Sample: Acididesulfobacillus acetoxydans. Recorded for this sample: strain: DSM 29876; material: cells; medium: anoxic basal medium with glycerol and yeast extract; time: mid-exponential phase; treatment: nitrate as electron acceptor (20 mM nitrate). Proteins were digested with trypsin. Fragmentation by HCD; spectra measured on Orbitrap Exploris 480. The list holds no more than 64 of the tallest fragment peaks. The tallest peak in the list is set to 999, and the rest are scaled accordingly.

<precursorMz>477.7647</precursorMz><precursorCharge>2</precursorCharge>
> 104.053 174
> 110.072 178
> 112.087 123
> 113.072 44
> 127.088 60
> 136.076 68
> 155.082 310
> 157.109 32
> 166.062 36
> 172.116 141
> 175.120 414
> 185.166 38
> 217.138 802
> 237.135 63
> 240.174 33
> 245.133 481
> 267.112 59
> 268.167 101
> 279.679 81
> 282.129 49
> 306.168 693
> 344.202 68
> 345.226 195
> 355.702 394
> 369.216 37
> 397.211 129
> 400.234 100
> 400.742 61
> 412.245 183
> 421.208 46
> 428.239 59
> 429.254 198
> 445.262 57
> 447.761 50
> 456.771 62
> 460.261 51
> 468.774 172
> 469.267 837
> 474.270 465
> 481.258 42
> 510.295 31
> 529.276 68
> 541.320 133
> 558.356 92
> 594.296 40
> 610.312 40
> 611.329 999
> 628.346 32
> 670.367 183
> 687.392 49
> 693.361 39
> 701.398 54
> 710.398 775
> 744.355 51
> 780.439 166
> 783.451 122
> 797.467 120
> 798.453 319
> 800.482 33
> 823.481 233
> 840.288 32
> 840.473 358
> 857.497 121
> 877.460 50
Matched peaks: {"y1 +R": 175.120, "y3 +GL": 345.226, "y4 +E": 474.270, "y5 +H": 611.329, "y5^2+": 306.168, "y6 +V": 710.398, "y6^2+": 355.702, "y7 +L": 823.481, "y7^2+": 412.245, "b2 +ML": 245.133, "b3 +V": 344.202, "b4 +H": 481.258, "y1-18": 157.109, "a2": 217.138, "internal-VH": 237.135, "internal-HE": 267.112, "imm M": 104.053, "imm H": 110.072, "imm R-17": 112.087}
Sequences that fit:
1) MLVHEGLR [99%]
Modifications: none
Elemental formula: C41H71N13O11S
Precursor error: +3.3 ppm
Observed mass: 953.515 Da
Residues whose order the peaks leave open: G6-L7